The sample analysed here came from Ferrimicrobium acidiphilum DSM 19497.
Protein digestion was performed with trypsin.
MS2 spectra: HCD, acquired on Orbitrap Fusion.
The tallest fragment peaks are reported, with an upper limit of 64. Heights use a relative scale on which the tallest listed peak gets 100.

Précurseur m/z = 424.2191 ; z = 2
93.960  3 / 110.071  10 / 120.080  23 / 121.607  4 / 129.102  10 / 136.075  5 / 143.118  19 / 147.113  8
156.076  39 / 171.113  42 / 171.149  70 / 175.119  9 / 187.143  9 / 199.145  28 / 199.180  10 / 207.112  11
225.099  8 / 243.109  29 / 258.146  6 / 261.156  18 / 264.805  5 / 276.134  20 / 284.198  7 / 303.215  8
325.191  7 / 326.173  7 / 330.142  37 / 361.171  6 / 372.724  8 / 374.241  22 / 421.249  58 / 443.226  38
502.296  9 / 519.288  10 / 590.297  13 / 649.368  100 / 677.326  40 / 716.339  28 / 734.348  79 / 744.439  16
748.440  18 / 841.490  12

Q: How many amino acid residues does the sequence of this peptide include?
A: Residue count: 8.

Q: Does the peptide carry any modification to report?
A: Modifications to report: none.

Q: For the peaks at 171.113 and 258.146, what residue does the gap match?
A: The separation is 87.033, consistent with serine (S) at residue mass 87.032.

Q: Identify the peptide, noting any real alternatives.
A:
1. IGSFLSSH, probability 99%

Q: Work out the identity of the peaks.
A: Imm-H (110.071), Imm-F (120.080), a2 (143.118), y1 (156.076), b2 (171.113), y2-H2O (225.099), y2 (243.109), b3 (258.146), y3 (330.142), y4 (443.226), y5 (590.297), y6 (677.326), y7-H2O (716.339), y7 (734.348)

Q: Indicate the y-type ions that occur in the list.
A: y1, y2, y3, y4, y5, y6 and y7.

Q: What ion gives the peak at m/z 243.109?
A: The ion observed at m/z 243.109 is y2. It represents the last 2 residues (SH), charge 1+.

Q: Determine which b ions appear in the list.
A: b2 and b3.